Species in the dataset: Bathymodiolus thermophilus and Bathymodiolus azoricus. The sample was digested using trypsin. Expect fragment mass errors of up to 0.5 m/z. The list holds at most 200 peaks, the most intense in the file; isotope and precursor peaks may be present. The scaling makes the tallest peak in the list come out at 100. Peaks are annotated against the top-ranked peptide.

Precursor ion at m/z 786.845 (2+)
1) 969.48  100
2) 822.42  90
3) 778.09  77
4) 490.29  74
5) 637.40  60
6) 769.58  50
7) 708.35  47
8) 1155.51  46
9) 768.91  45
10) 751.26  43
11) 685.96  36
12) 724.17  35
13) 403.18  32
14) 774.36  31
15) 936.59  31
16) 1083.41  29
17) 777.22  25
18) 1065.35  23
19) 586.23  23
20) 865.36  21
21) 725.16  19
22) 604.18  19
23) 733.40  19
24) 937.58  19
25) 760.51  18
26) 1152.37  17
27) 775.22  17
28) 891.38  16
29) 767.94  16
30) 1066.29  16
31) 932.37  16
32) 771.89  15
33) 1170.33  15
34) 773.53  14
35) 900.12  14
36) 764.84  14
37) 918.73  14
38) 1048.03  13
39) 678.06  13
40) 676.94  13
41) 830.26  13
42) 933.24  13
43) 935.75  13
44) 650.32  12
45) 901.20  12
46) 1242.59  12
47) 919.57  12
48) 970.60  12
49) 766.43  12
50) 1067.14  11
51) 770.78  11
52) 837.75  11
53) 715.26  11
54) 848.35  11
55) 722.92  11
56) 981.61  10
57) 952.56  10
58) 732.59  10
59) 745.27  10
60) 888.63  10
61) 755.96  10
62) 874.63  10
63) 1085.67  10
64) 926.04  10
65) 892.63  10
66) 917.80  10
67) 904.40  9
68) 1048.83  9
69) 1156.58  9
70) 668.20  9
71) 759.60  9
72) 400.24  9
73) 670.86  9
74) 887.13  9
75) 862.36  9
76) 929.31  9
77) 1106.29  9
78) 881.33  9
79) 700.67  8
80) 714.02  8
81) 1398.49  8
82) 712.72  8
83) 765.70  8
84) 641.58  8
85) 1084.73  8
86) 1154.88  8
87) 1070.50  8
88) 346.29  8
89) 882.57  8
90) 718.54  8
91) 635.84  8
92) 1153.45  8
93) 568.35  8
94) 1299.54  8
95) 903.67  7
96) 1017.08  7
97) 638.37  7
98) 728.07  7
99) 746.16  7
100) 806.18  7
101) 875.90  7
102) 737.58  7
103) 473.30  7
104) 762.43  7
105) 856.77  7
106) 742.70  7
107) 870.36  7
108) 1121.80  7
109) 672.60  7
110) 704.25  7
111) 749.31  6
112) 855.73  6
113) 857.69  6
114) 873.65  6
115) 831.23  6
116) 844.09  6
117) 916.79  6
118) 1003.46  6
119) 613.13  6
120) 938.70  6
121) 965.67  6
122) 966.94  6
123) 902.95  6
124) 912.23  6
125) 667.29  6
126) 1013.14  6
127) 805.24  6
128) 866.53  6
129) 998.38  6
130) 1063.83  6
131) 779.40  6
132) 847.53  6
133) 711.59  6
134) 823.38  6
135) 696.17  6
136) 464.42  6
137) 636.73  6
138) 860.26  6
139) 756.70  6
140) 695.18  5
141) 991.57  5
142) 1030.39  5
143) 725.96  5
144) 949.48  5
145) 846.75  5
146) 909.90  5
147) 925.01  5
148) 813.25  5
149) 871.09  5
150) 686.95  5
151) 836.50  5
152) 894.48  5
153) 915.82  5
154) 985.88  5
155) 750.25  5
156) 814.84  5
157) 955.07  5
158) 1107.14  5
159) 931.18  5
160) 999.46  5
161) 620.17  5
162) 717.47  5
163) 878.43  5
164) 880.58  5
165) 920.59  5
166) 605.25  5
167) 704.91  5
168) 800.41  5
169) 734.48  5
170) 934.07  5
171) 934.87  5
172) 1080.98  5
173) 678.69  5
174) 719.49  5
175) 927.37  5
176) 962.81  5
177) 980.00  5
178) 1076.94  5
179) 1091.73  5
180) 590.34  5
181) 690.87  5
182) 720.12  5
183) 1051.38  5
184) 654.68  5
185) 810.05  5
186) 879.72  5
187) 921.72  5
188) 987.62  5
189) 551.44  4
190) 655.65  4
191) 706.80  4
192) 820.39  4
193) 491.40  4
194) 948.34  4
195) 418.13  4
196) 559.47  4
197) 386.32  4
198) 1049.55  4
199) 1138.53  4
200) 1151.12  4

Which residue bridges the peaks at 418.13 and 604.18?
The spacing comes out at 186.05. That corresponds to tryptophan (W), residue mass 186.08.

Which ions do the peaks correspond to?
y3 +GNR (346.29), y4 +G (403.18), y5 +S (490.29), y6 +F (637.40), y7 +A (708.35), y8 +N (822.42), y9 +F (969.48), y10 +W (1155.51), y11 +S (1242.59), y12^2 +G (650.32), y13^2 +A (685.96), b5 (418.13), b6 +W (604.18), b7 +F (751.26), b8 +N (865.36), b10 +AF (1083.41), b14 (1398.49), y10-NH3 (1138.53), b5-H2O (400.24), b6-H2O (586.23), b7-H2O (733.40), b8-NH3 (848.35), precursor-H2O^2 (778.09), y5 M+1 (491.40), b6 M+1 (605.25), y6 M+1 (638.37), b7-H2O M+1 (734.48), y8 M+1 (823.38), b8 M+1 (866.53), y9 M+1 (970.60), y10 M+1 (1156.58)

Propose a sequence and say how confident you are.
SDAGSWFNAFSGGNR (0.99)

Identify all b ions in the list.
b5, b6, b7, b8, b10 and b14.

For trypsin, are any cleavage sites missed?
It has none.

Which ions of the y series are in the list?
y3, y4, y5, y6, y7, y8, y9, y10, y11, y12 and y13.

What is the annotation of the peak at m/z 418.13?
The peak at m/z 418.13 is b5: the first 5 residues (SDAGS), charge 1+.